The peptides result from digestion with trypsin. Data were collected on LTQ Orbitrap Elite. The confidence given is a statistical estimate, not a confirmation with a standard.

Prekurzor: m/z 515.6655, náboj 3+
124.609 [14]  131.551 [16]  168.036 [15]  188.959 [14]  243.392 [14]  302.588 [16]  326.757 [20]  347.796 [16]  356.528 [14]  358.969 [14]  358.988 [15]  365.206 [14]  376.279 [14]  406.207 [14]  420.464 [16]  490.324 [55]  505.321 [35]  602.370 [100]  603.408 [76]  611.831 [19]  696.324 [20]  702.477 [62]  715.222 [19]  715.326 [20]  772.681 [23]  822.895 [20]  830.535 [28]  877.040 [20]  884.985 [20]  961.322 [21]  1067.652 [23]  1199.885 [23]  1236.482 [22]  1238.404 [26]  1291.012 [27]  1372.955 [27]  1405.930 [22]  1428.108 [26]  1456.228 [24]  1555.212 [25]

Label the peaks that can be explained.
- 376.279: y1 +K[+229.1629]
- 505.321: y2 +E
- 602.370: y3 +P
- 490.324: b2 +[+229.1629]-LF
- 603.408: b3 +L
- 702.477: b4 +V
- 830.535: b5 +Q

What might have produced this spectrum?
[+229.1629]-LFLVQLPEK[+229.1629]
Reliability: 99%

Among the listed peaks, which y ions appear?
y1, y2 and y3.

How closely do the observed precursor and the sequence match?
A theoretical m/z of 515.6654 puts the error at +0.2 ppm.

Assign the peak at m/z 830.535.
The ion observed at m/z 830.535 is b5. It represents the first 5 residues (LFLVQ), charge 1+.